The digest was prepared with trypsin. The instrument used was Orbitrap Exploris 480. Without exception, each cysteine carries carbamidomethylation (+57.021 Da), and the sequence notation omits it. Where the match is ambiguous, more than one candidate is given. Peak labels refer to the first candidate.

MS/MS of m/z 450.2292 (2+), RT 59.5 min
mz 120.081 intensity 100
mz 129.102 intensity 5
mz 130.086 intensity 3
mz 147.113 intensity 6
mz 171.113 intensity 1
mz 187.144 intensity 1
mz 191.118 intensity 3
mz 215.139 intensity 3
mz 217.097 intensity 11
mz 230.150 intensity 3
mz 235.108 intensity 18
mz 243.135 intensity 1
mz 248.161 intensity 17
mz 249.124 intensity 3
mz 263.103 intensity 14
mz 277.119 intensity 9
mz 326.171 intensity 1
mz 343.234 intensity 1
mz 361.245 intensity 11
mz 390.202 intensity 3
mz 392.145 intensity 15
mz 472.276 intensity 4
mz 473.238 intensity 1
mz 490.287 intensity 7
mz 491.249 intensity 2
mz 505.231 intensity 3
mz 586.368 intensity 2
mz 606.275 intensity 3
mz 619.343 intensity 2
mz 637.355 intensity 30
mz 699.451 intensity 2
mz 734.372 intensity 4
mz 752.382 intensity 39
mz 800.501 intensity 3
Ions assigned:
- y1, 147.113
- y2, 248.161
- y3, 361.245
- y4, 490.287
- y5, 637.355
- y6, 752.382
- b2, 263.103
- y1-H2O, 129.102
- y1-NH3, 130.086
- y2-H2O, 230.150
- y3-H2O, 343.234
- y4-H2O, 472.276
- y5-H2O, 619.343
- y6-H2O, 734.372
- a2, 235.108
- int LT-CO, 187.144
- int LT, 215.139
- int EL, 243.135
- int FE-CO, 249.124
- int FE, 277.119
- int FEL, 390.202
- int DFE, 392.145
- int FELT, 491.249
- int DFEL, 505.231
- immonium F, 120.081
Candidate peptides:
- FDFELTK (prob. 0.99)
Elemental formula: C43H62N8O13; Calculated mass: 898.4436 Da; Precursor mass error: +0.2 ppm; Share of listed intensity explained: 92%; Precursor neutral mass: 898.444 Da; Order not shown by the fragments: none